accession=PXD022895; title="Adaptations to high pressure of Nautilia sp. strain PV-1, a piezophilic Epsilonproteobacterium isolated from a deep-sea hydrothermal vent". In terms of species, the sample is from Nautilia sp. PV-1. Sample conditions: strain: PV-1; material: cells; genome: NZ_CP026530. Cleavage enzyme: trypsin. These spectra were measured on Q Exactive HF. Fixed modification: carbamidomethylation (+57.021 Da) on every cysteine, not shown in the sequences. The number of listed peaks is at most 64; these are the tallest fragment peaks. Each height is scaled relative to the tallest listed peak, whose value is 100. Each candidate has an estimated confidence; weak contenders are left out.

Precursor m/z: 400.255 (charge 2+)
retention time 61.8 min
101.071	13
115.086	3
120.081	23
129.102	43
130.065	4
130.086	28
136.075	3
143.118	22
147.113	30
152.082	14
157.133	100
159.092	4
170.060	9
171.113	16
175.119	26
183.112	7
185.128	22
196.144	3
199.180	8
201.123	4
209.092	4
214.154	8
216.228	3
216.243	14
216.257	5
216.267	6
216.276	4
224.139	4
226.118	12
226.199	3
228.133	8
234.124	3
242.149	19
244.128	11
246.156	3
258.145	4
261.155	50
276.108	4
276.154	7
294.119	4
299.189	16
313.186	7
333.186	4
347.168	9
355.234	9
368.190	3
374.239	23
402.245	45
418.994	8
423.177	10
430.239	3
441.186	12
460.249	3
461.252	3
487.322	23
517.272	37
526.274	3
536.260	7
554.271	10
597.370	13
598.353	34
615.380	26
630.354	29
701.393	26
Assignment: ALQILNK
Probability: 99%
Runners-up: none in contention
Mods: none | Elemental formula: C36H66N10O10 | Calculated mass: 798.4963 Da | Backbone bonds with an ion: 5 of 6 | Precursor neutral mass: 798.495 Da
Explained peaks: {"y1": 147.113, "y2": 261.155, "y3": 374.239, "y4": 487.322, "y5": 615.380, "b2": 185.128, "b3": 313.186, "y1-18": 129.102, "y1-17": 130.086, "y2-17": 244.128, "y5-17": 598.353, "a2": 157.133, "int. LQI": 355.234, "imm Q": 101.071}